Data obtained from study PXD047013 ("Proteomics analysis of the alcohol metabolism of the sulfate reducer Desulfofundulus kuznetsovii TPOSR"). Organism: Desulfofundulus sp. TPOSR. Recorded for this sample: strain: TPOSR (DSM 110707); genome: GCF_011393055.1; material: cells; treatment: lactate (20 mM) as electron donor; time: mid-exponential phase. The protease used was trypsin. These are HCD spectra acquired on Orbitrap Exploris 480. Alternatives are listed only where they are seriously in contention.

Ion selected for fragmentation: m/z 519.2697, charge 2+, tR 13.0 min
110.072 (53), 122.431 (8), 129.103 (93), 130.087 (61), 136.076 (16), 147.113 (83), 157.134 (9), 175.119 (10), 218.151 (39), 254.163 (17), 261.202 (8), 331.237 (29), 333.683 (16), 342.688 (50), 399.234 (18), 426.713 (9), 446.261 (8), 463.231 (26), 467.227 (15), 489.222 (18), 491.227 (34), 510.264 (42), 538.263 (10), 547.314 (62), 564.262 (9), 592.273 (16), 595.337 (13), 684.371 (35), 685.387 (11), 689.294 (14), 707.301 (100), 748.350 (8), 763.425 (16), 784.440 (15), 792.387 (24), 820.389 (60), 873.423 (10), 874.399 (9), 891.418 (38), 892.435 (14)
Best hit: (pyro)-QEIHTDLAK (prob. 0.99)
Precursor error: +5.7 ppm; Backbone bonds with an ion: 7 of 8; Neutral mass: 1036.525 Da
Explained peaks: 707.301: b6, 129.103: y1-H2O, 147.113: y1, 547.314: y5, 130.087: y1-NH3, 820.389: b7, 110.072: imm. H, 342.688: y6++, 510.264: precursor-H2O++, 218.151: y2, 891.418: b8, 684.371: y6, 491.227: b4, 331.237: y3, 463.231: a4, 792.387: a7, 399.234: y7++, 333.683: y6-H2O++, 592.273: b5, 467.227: int. IHTD, 689.294: b6-H2O, 873.423: b8-H2O, 874.399: b8-NH3, 446.261: y4